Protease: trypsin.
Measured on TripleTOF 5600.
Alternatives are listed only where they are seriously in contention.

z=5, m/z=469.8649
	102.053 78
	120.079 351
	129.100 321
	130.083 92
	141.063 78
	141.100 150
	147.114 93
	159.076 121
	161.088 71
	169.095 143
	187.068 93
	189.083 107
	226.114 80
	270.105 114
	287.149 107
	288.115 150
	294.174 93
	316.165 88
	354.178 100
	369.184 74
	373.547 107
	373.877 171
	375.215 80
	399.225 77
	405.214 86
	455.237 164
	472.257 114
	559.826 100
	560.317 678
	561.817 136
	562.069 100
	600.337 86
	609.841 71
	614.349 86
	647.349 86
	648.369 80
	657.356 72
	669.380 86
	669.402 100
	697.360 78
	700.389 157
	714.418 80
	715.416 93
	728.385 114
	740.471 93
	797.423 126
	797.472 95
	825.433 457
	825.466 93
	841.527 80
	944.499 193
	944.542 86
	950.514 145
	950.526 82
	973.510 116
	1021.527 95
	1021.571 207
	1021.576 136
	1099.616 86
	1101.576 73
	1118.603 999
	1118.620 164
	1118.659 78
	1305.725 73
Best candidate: TGETVKVKPTSVPAFRPGAQFK
How sure: highly likely, 90%
Lower-ranked matches: none found
PTMs: none
Formula: C107H173N29O30
Calculated monoisotopic mass: 2344.2903 Da
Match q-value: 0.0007
Neutral mass: 2344.288 Da
Order not shown by the fragments: T1-G2, T4-V12, F15-R16, P17-F21
Annotated peaks: Imm-F = 120.079; b2-H2O = 141.063; y1 = 147.114; b2 = 159.076; b3-H2O = 270.105; b3 = 288.115; int. PAF = 316.165; int. PGAQ = 354.178; y10+++ = 373.547; int. AFR = 375.215; y3-NH3 = 405.214; b12++ = 614.349; y6 = 647.349; y8 = 950.526; y9 = 1021.571; y10-NH3 = 1101.576; y10 = 1118.603